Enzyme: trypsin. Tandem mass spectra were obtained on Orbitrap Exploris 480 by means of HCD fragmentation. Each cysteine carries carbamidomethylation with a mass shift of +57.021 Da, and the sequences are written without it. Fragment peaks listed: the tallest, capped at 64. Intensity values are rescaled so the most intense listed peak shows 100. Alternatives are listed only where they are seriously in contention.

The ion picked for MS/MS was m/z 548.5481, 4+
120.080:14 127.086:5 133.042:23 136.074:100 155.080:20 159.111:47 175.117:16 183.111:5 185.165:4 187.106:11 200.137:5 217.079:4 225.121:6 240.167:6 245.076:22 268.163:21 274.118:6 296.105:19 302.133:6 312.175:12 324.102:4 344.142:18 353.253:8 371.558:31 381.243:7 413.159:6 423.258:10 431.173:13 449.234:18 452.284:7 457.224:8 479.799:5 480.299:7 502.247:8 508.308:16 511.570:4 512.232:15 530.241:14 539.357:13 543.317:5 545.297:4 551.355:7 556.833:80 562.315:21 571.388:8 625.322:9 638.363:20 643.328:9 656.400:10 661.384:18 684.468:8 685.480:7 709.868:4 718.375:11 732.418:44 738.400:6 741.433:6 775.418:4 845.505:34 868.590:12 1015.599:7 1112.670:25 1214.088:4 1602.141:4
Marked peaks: y1 175.117; y2 312.175; y3 449.234; y3²⁺ 225.121; y4 562.315; y5 661.384; y6 732.418; y7 845.505; y7²⁺ 423.258; y8²⁺ 479.799; y9 1015.599; y9²⁺ 508.308; y10 1112.670; y10²⁺ 556.833; y10³⁺ 371.558; y11²⁺ 638.363; y12²⁺ 718.375; b2 187.106; b3 302.133; b4 431.173; b5 530.241; b6 643.328; y4-NH3 545.297; y12-NH3²⁺ 709.868; b4-H2O 413.159; b5-H2O 512.232; b6-H2O 625.322; b7-H2O 738.400; a2 159.111; a5 502.247; internal PG-CO 127.086; internal PG 155.080; internal DE-CO 217.079; internal DE 245.076; internal PGI 268.163; internal LC 274.118; internal VDE 344.142; internal PGIL 381.243; internal PGILA 452.284; internal DEVL 457.224; immonium C(cam) 133.042; immonium Y 136.074
Call: SVDEVLLCYPGILAVIHHR
Chance of being right: 99%
Precursor error: +0.6 ppm
Intensity explained: 82%
Bonds covered: 17 of 18
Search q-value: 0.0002
Measured neutral mass: 2190.163 Da
Stretches of unproven order: S1-V2